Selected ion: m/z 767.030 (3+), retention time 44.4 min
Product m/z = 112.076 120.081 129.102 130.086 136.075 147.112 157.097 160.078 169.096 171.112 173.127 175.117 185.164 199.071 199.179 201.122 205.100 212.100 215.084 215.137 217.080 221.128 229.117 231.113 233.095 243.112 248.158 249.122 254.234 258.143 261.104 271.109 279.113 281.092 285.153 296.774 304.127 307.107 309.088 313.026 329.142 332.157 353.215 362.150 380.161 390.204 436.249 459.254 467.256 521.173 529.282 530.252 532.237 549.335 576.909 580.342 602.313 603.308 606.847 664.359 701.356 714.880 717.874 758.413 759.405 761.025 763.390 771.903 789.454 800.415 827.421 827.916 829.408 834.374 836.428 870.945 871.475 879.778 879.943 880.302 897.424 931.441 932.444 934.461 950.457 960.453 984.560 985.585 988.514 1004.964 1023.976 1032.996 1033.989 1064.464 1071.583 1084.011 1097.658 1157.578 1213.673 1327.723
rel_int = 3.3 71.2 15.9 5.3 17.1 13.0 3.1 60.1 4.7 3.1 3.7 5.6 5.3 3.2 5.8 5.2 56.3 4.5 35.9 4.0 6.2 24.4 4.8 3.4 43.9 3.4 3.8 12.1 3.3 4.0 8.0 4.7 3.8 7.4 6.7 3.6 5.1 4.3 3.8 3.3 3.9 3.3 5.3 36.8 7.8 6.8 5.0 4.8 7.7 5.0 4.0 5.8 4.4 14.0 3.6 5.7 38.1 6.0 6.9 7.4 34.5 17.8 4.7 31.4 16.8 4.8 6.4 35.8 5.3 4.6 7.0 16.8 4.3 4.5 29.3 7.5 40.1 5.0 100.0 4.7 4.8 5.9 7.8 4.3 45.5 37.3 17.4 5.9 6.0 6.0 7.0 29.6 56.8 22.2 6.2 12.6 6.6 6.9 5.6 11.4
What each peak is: 147.112 y1+; 602.313 y5+; 758.413 y6+; 436.249 y7++; 1097.658 y9+; 549.335 y9++; 606.847 y10++; 1327.723 y11+; 664.359 y11++; 714.880 y12++; 771.903 y13++; 836.428 y14++; 879.943 y15++; 1084.011 y18++; 233.095 b2+; 380.161 b3+; 129.102 y1-H2O+; 130.086 y1-NH3+; 258.143 y2-H2O+; 763.390 y13-NH3++; 827.421 y14-H2O++; 827.916 y14-NH3++; 870.945 y15-H2O++; 215.084 b2-H2O+; 362.150 b3-H2O+; 205.100 a2+; 761.025 parent-NH3+++; 199.071 int SE-H2O; 201.122 int DL-CO; 217.080 int SE; 221.128 int TF-CO; 229.117 int DL; 231.113 int TF-H2O; 249.122 int TF; 120.081 immonium F
Peptide: MTFC[+57.0215]SENTDDLLLRPTQEK via the M+1 peak
Probability: 90%
Modifications: carbamidomethylation on C4 | Elemental formula: C96H156N26O35S2 | Calculated mass: 2297.0668 Da | Matched intensity: 52% | Protein match: Hepatic triacylglycerol lipase (LIPC, P11150) | Residues: 464-482 | Protein's organism: Homo sapiens | Measured neutral mass: 2298.068 Da (M+1 peak) | Residues the ladder does not order: P15-E18

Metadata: In terms of species, the sample is from Homo sapiens. Digested with trypsin. The method of fragmentation was HCD.